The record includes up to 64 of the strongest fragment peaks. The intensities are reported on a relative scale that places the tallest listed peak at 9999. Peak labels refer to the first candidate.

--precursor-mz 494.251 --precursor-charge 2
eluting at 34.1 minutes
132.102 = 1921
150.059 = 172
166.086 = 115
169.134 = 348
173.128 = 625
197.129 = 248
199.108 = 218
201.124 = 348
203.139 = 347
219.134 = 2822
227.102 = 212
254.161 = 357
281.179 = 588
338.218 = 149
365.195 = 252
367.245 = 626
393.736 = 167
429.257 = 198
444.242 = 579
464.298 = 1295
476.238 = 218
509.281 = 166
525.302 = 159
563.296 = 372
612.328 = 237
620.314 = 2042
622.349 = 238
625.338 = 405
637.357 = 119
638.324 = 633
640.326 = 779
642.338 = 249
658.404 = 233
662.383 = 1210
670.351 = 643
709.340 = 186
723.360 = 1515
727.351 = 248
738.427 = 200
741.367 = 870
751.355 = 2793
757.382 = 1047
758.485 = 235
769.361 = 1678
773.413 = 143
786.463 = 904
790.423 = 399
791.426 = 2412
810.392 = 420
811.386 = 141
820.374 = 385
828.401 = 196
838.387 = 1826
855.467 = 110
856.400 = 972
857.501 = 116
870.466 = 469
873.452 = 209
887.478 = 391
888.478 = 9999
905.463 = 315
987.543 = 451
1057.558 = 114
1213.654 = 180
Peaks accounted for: 132.10 y1, 199.11 a2, 201.12 y2-H2O, 219.13 y2, 227.10 b2, 365.20 b3-H2O, 509.28 int(PRPTG), 563.30 b5-H2O, 620.31 b6-H2O, 638.32 b6, 640.33 int(PRPTGM), 741.37 a7, 751.36 b7-H2O, 769.36 b7, 828.40 a8, 838.39 b8-H2O, 856.40 b8
Peptide call: EPRPTGMSL
Probability correct: 99%
Calculated mass: 986.4855 Da | Intensity explained: 38% | Protein: Coiled-coil domain-containing protein 117 (CCDC117, Q8IWD4) | Measured neutral mass: 986.487 Da | Order not shown by the fragments: E1-P2, R3-G6

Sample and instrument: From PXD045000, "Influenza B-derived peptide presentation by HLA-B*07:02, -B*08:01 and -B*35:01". Sample origin: Homo sapiens. There was no protease digestion in this experiment. Instrument for these spectra: Q Exactive.